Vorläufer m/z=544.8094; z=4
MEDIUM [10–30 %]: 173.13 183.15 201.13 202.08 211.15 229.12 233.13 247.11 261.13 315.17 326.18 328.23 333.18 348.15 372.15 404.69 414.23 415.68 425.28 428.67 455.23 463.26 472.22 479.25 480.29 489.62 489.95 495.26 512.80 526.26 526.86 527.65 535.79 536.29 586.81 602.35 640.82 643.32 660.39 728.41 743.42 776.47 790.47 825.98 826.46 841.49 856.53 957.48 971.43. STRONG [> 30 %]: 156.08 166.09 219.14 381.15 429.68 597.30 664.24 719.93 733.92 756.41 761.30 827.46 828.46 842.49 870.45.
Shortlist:
1. PYRFKKRTELFIAAEGIH, 0.90
Formula: C102H158N28O25
Mass error: +6.1 ppm
Cleavages seen: 8 of 17
From protein: Large ribosomal subunit protein uL2 (RPL8, P62917)
Position in protein: 66-83
Neutral mass: 2175.208 Da
Stretches of unproven order: P1-Y2, R3-L10, G16-I17
Peaks accounted for: y(1) = 156.08 | a(2) = 233.13 | b(2) = 261.13 | y(3) = 326.18 | y(4) = 455.23 | b(7)-NH3++ = 480.29 | b(11)+++ = 489.62 | b(11)+++ isotope = 489.95 | y(5) = 526.26 | y(6) = 597.30 | b(10)++ = 660.39 | b(11)++ = 733.92 | b(12)++ = 790.47 | b(13)++ = 825.98

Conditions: This one is from Homo sapiens. Recorded for this sample: strain: Karpas-1106P; material: cells (cell line); health: primary mediastinal large B-cell lymphoma; extract: HLA class-I bound peptides (W6/32 immunopurification). Data were acquired on peptides that had not been treated with a protease. Peptides were fragmented with HCD and the spectra were recorded on Q Exactive.